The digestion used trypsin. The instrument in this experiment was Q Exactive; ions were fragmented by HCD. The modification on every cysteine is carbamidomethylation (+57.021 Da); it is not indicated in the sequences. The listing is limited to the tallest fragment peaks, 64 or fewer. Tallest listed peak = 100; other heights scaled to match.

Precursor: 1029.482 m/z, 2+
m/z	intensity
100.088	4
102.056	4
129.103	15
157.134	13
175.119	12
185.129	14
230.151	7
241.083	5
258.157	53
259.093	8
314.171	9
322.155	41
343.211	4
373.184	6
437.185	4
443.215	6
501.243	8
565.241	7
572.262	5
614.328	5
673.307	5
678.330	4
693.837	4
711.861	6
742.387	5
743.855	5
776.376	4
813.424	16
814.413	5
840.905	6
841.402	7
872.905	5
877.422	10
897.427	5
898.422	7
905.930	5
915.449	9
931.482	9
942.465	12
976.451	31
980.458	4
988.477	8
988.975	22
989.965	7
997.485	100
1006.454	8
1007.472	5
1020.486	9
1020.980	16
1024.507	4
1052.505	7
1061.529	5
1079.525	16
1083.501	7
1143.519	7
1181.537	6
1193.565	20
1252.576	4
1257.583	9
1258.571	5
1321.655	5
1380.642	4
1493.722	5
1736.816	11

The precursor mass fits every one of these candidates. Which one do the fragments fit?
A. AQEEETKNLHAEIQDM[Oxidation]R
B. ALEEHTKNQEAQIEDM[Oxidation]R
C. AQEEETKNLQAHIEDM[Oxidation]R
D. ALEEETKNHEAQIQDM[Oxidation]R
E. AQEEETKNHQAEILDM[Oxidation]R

Option D: ALEEETKNHEAQIQDM[Oxidation]R. Ion matches (b and y): 8 for A, 8 for B, 4 for C, 23 for D and 4 for E.

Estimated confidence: very strong, 99%
Peaks accounted for: 102.056 -> immonium E | 157.134 -> a(2) | 175.119 -> y(1) | 185.129 -> b(2) | 258.157 -> y(2)-CH4SO | 314.171 -> b(3) | 322.155 -> y(2) | 373.184 -> y(3)-CH4SO | 437.185 -> y(3) | 443.215 -> b(4) | 501.243 -> y(4)-CH4SO | 565.241 -> y(4) | 572.262 -> b(5) | 614.328 -> y(5)-CH4SO | 673.307 -> b(6) | 678.330 -> y(5) | 711.861 -> y(12)-CH4SO++ | 742.387 -> y(6)-CH4SO | 743.855 -> y(12)++ | 813.424 -> y(7)-CH4SO | 840.905 -> y(14)-CH4SO++ | 841.402 -> y(14)-CH4SO++ isotope | 872.905 -> y(14)++ | 877.422 -> y(7) | 897.427 -> b(8)-H2O | 898.422 -> b(8)-NH3 | 915.449 -> b(8) | 942.465 -> y(8)-CH4SO | 997.485 -> precursor-CH4SO++ | 1006.454 -> y(8) | 1020.486 -> precursor-H2O++ | 1020.980 -> precursor-NH3++ | 1024.507 -> a(9) | 1052.505 -> b(9) | 1079.525 -> y(9)-CH4SO | 1143.519 -> y(9) | 1181.537 -> b(10) | 1193.565 -> y(10)-CH4SO | 1252.576 -> b(11) | 1257.583 -> y(10) | 1380.642 -> b(12) | 1493.722 -> b(13) | 1736.816 -> b(15)